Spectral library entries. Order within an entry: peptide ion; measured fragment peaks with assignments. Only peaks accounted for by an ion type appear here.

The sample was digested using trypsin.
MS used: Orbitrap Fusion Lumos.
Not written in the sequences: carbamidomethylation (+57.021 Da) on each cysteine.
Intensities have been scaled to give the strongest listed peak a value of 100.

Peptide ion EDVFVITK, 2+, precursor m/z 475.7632
    101.107[2] [imm(K)]
    102.055[11] [a1]
    120.080[84] [imm(F)]
    129.102[19] [y1-H2O]
    130.086[10] [y1-NH3]
    147.113[32] [y1]
    185.165[6] [int. VI-CO]
    187.107[10] [int. DV-CO]
    187.144[6] [int. IT-CO]
    213.159[7] [int. VI]
    215.102[3] [int. DV]
    215.139[12] [int. IT]
    217.082[12] [a2]
    219.149[32] [int. VF-CO]
    227.066[25] [b2-H2O]
    230.150[17] [y2-H2O]
    245.077[26] [b2]
    247.144[42] [int. VF]
    248.161[100] [y2]
    304.196[2] [y5++]
    314.208[6] [int. VIT]
    326.135[15] [b3-H2O]
    343.234[5] [y3-H2O]
    344.146[5] [b3]
    346.214[15] [int. VFV]
    360.229[6] [int. FVI]
    361.245[78] [y3]
    362.171[8] [int. DVF]
    442.304[3] [y4-H2O]
    460.313[67] [y4]
    473.205[18] [b4-H2O]
    572.268[2] [b5-H2O]
    589.374[2] [y5-H2O]
    607.381[99] [y5]
    706.449[24] [y6]
    821.478[7] [y7]
Certainty: very strong, 99%

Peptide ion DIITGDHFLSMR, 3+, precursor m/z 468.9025
    158.092[2] [y1-NH3]
    175.119[9] [y1]
    187.144[4] [int. IT-CO]
    201.123[100] [a2]
    215.139[4] [int. IT]
    229.119[13] [b2]
    253.093[2] [int. DH]
    285.135[3] [int. HF]
    306.160[2] [y2]
    310.115[4] [int. GDH]
    393.192[11] [y3]
    411.164[5] [int. TGDH]
    506.276[27] [y4]
    653.344[52] [y5]
    790.404[51] [y6]
    887.412[2] [y7-H2O]
    905.432[14] [y7]
    944.440[7] [y8-H2O]
    962.448[48] [y8]
    1045.481[16] [y9-H2O]
    1063.497[97] [y9]
    1158.578[6] [y10-H2O]
    1176.583[19] [y10]
Certainty: very strong, 99%